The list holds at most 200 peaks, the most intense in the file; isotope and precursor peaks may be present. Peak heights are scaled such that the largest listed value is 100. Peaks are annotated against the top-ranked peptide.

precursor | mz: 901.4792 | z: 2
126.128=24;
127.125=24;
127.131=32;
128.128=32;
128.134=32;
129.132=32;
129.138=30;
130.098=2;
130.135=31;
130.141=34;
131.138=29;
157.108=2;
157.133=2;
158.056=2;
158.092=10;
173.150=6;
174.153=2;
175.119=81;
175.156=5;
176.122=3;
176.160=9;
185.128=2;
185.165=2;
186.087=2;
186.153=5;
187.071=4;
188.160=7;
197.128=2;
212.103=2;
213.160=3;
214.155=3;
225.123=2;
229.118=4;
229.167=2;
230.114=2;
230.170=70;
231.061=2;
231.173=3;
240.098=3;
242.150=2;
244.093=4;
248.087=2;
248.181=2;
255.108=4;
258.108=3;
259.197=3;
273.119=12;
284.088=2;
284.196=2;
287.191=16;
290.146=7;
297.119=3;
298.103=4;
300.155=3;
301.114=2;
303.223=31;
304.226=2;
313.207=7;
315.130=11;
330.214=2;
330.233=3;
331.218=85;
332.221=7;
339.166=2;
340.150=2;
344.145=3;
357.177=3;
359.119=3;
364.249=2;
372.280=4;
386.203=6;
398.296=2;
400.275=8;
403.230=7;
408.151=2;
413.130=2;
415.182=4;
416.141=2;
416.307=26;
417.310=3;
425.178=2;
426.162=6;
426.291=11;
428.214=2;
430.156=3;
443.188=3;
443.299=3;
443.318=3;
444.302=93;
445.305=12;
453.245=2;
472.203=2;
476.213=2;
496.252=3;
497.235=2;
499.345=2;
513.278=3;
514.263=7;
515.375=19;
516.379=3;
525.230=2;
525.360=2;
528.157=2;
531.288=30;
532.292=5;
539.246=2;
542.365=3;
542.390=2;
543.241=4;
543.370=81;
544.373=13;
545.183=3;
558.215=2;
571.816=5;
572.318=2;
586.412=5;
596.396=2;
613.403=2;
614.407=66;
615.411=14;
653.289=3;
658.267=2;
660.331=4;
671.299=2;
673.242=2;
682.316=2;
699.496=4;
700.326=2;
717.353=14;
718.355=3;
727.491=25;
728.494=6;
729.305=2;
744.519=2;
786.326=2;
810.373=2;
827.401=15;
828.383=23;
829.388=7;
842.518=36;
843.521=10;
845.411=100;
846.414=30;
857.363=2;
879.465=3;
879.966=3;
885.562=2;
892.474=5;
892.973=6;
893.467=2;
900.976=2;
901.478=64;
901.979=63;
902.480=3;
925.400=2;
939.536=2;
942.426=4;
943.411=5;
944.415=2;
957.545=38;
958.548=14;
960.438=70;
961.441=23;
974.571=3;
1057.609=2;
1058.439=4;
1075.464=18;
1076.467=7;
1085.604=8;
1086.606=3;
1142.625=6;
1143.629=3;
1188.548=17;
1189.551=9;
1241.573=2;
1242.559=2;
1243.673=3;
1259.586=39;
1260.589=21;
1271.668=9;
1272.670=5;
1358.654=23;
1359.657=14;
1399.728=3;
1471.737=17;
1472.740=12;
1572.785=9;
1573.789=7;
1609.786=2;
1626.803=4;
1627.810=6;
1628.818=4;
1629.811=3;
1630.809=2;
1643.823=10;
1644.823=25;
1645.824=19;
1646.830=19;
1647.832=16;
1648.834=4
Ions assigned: 126.128: tag reporter, 127.125: tag reporter, 127.131: tag reporter, 128.128: tag reporter, 128.134: tag reporter, 129.132: tag reporter, 129.138: tag reporter, 130.135: tag reporter, 130.141: tag reporter, 131.138: tag reporter, 157.108: y1-H2O, 157.133: internal-AL-CO, 158.092: y1-NH3, 175.119: y1, 176.122: y1 iso1, 185.128: internal-AL, 185.165: internal-LV-CO, 186.087: internal-QG, 187.071: internal-GE, 213.160: internal-LV, 214.155: internal-QL-CO, 229.118: internal-LD, 230.114: internal-EQ-CO, 230.170: tag ion, 231.061: internal-DD, 231.173: tag ion iso1, 240.098: internal-EQ-H2O, 242.150: internal-QL, 244.093: internal-DQ, 258.108: internal-EQ, 273.119: y2-NH3, 284.196: internal-LVA, 290.146: y2, 297.119: internal-QGE-H2O, 300.155: internal-ALD, 301.114: internal-DQG, 303.223: a1, 304.226: a1 iso1, 315.130: internal-QGE, 331.218: b1, 332.221: b1 iso1, 344.145: internal-LDD, 357.177: internal-QLD, 359.119: internal-DDQ, 386.203: y3-NH3, 403.230: y3, 415.182: internal-ALDD, 416.141: internal-DDQG, 416.307: a2, 417.310: a2 iso1, 426.291: b2-H2O, 428.214: internal-GEQL, 430.156: internal-DQGE, 443.188: internal-QGEQ, 444.302: b2, 445.305: b2 iso1, 472.203: internal-LDDQ, 513.278: y4-H2O, 514.263: y4-NH3, 515.375: a3, 516.379: a3 iso1, 525.360: b3-H2O, 531.288: y4, 532.292: y4 iso1, 543.370: b3, 544.373: b3 iso1, 586.412: a4, 596.396: b4-H2O, 614.407: b4, 615.411: b4 iso1, 660.331: y5, 699.496: a5, 700.326: y6-NH3, 717.353: y6, 718.355: y6 iso1, 727.491: b5, 728.494: b5 iso1, 827.401: y7-H2O, 828.383: y7-NH3, 829.388: y7-NH3 iso1, 842.518: b6, 843.521: b6 iso1, 845.411: y7, 846.414: y7 iso1, 892.474: precursor-H2O^2, 892.973: precursor-NH3^2, 893.467: precursor-NH3^2 iso1, 901.478: precursor^2, 901.979: precursor^2 iso1, 902.480: precursor^2 iso2, 939.536: b7-H2O, 942.426: y8-H2O, 943.411: y8-NH3, 944.415: y8-NH3 iso1, 957.545: b7, 958.548: b7 iso1, 960.438: y8, 961.441: y8 iso1, 1057.609: a8, 1058.439: y9-NH3, 1075.464: y9, 1076.467: y9 iso1, 1085.604: b8, 1086.606: b8 iso1, 1142.625: b9, 1143.629: b9 iso1, 1188.548: y10, 1189.551: y10 iso1, 1241.573: y11-H2O, 1242.559: y11-NH3, 1243.673: a10, 1259.586: y11, 1260.589: y11 iso1, 1271.668: b10, 1272.670: b10 iso1, 1358.654: y12, 1359.657: y12 iso1, 1399.728: b11, 1471.737: y13, 1472.740: y13 iso1
Putative IDs:
1. [TMT6plex]-TLVALDDQGEQLDR - 99%
Formula: C73[13C]4H129N20[15N]O28; Theoretical neutral mass: 1800.9420 Da; Bond coverage: 13 of 13; Order taken from the database: none

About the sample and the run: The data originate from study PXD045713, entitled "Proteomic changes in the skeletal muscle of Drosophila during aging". The sample was prepared from Drosophila melanogaster. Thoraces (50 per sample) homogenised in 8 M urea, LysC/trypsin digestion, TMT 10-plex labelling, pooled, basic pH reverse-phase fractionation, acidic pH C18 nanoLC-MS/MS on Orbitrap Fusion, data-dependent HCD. Cleavage enzyme: trypsin. Mass spectrometer: Orbitrap Fusion. Fragmentation method: HCD.